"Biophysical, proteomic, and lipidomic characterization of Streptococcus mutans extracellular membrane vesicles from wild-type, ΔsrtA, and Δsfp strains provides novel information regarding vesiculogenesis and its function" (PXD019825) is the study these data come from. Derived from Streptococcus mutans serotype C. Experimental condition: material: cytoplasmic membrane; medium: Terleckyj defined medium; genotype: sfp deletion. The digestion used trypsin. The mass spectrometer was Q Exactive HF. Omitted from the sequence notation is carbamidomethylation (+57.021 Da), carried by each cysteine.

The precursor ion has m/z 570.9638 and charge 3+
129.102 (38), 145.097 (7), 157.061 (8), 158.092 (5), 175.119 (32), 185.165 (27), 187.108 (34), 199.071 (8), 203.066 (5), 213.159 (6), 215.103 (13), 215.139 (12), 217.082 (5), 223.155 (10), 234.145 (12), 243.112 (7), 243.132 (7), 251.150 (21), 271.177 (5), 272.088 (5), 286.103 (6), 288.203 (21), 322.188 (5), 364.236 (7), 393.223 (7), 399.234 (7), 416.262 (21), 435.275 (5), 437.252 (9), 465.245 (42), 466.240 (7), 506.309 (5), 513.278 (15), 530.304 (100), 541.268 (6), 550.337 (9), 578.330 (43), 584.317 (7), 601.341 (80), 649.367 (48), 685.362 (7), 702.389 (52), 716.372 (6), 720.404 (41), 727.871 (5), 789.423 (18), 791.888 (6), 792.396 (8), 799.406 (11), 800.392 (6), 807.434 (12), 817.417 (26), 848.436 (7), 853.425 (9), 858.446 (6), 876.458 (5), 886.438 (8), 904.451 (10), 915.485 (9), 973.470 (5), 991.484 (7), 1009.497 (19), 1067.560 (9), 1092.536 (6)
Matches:
  DVIHLAASSDTANQLR, probability 99%
Modified residues: none; Elemental formula: C71H119N23O26; Monoisotopic mass: 1709.8697 Da; Mass error: -0.1 ppm; Protein: Trk system potassium uptake protein TrkA (IGS65_000920, A0AAX1K2S7); Residues: 197-212; Organism: Streptococcus mutans
Identified fragments: y1-NH3 158.09; y1 175.12; int VI-CO 185.17; a2 187.11; int DT-H2O 199.07; int SD 203.07; int VI 213.16; b2 215.10; int DT 217.08; int IH-CO 223.16; int IH 251.15; y2-NH3 271.18; y2 288.20; int HLA 322.19; int IHL 364.24; int HLAA 393.22; y3-NH3 399.23; y3 416.26; int IHLA 435.28; a4 437.25; b4 465.25; y4-NH3 513.28; y4 530.30; a5 550.34; b5 578.33; y5-NH3 584.32; y5 601.34; b6 649.37; y6-NH3 685.36; y6 702.39; b7 720.40; b8-H2O 789.42; y7-H2O 799.41; y7-NH3 800.39; b8 807.43; y7 817.42; b9-H2O 876.46; y8-H2O 886.44; y8 904.45; y9-H2O 973.47; y9 991.48; b10 1009.50; b11-H2O 1092.54